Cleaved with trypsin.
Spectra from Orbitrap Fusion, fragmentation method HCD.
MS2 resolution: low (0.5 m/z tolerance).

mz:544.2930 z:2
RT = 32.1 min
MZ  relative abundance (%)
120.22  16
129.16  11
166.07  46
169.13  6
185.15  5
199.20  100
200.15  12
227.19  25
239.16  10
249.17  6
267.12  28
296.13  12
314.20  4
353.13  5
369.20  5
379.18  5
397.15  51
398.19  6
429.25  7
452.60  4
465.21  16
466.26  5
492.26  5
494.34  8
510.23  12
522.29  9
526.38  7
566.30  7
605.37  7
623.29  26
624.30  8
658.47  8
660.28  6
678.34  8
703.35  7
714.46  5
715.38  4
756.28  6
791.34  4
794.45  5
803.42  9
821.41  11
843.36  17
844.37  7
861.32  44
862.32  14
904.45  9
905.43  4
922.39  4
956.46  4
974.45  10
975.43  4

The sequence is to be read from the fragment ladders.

Neutral mass 1086.571 Da (precursor m/z 544.2930, 2+).

y ions read from the C-terminal end; the starting point is water plus a proton (19.018):
y1 166.07: +147.05 = F
y2 267.12: +101.05 = T
y4 465.21: +198.09 = a gap consistent with P + T, or V + V
y5 566.30: +101.09 = T
y6 703.35: +137.05 = H
y8 861.32: +157.97 = a gap consistent with A + S, or G + T
y9 974.45: +113.13 = L/I
Difference between MH+ and the last y ion: 113.13 = L/I

b series, reading in from the N-terminus, initial value a proton (1.007):
b2 227.19: +226.18 = a gap consistent with E + P, or L/I + L/I
b3 314.20: +87.01 = S
b5 522.29: +208.09 = a gap consistent with A + H
b6 623.29: +101.00 = T
b8 821.41: +198.12 = a gap consistent with P + T, or V + V
b9 922.39: +100.98 = T
MH+ - H2O - last b ion: 147.18 = F

Given the precursor mass, the b ion at 314.20 and the y ion at 703.35 break bonds that are 71.04 apart: A

These steps get as far as LLSAHT[198.12]TF, leaving the gaps open. L = Leu or Ile.

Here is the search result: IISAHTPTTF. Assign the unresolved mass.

- PT: calculated 198.100, observed 198.12
Peptide mass: 1086.571 Da (calculated).

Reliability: 99%
Peak identities: 120.22: immonium F, 166.07: y1, 199.20: a2, 227.19: b2, 249.17: y2-H2O, 267.12: y2, 296.13: b3-H2O, 314.20: b3, 465.21: y4, 466.26: y4 isotope, 494.34: a5, 522.29: b5, 566.30: y5, 605.37: b6-H2O, 623.29: b6, 624.30: b6 isotope, 703.35: y6, 756.28: y7-H2O, 803.42: b8-H2O, 821.41: b8, 843.36: y8-H2O, 844.37: y8-H2O isotope, 861.32: y8, 862.32: y8 isotope, 904.45: b9-H2O, 905.43: b9-H2O isotope, 922.39: b9, 956.46: y9-H2O, 974.45: y9, 975.43: y9 isotope